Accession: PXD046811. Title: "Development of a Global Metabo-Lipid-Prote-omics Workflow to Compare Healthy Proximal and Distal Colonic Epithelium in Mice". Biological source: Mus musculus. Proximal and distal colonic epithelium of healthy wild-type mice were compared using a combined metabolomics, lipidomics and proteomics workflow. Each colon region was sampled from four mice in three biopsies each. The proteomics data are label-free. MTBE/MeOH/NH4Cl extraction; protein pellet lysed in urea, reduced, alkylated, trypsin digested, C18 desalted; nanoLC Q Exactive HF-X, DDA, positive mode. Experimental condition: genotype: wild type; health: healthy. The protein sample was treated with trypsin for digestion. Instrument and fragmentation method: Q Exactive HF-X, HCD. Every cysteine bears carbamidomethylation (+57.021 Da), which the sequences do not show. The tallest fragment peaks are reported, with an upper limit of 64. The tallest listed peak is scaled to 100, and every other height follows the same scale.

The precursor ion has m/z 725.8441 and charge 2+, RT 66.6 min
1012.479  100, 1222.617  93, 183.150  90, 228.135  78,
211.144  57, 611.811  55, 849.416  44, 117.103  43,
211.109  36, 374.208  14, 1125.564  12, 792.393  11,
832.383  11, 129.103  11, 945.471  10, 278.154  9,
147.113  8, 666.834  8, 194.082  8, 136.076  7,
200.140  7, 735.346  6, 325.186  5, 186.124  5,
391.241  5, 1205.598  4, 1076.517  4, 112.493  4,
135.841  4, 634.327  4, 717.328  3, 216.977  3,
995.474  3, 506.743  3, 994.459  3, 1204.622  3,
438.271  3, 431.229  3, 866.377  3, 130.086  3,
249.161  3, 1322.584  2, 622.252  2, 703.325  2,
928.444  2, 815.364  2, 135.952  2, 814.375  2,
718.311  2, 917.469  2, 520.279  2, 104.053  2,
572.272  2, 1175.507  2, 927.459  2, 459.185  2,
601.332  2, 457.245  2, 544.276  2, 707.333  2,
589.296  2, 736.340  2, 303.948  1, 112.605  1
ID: KFEDEYSEYLK [moderate, 65%]; else something else [very low, 35%]
Precursor neutral mass: 1449.674 Da
Assigned peaks: y1+ = 147.113; y9+ = 1175.507; y10+ = 1322.584; y1-H2O+ = 129.103; y1-NH3+ = 130.086; p-NH3++ = 717.328; immonium Y = 136.076
Likely also present: VQPIYGGTNEIMK [z=2] - b2+ = 228.135; y2+ = 278.154; b3+ = 325.186; b4+ = 438.271; y4+ = 520.279; b5+ = 601.332; y5+ = 634.327; y7+ = 792.393; y8+ = 849.416; y9+ = 1012.479; y10+ = 1125.564; y11+ = 1222.617